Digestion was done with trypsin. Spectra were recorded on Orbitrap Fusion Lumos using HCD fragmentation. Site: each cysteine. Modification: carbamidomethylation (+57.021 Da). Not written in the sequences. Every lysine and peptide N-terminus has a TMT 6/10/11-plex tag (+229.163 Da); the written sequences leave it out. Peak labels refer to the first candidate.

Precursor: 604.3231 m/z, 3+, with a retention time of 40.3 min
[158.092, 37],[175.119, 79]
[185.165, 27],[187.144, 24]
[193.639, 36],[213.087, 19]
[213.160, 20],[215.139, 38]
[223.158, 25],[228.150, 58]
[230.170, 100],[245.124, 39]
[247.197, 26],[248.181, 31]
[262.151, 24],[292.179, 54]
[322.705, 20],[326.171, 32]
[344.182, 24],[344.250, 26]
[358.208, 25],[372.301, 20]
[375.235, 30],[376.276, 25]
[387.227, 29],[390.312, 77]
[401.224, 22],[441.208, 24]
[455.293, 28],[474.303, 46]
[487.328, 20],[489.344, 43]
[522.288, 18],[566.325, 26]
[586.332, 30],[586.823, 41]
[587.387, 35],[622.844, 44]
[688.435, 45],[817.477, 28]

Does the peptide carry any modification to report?
Yes - phosphorylation on S2.

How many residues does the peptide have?
Residue count: 13.

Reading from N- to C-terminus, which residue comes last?
Arginine, R.

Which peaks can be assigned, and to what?
m/z 230.170: intact tag
m/z 175.119: y1
m/z 228.150: b2-H3PO4^2
m/z 292.179: b3-H3PO4^2
m/z 474.303: y4
m/z 688.435: y6
m/z 245.124: y2-NH3
m/z 215.139: TL internal
m/z 158.092: y1-NH3
m/z 193.639: b1^2
m/z 587.387: y5
m/z 326.171: LET-H2O internal
m/z 375.235: y3
m/z 817.477: y7
m/z 455.293: b2-H3PO4
m/z 185.165: LV-CO internal
m/z 358.208: y3-NH3
m/z 262.151: y2
m/z 187.144: TL-CO internal
m/z 441.208: b5^2
m/z 344.182: LET internal
m/z 213.160: LV internal

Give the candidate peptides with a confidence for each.
1) RS(ph)QAELETLVLSR - 99%

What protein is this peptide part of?
Perilipin-5 (PLIN5, Q00G26), residues 276 to 288.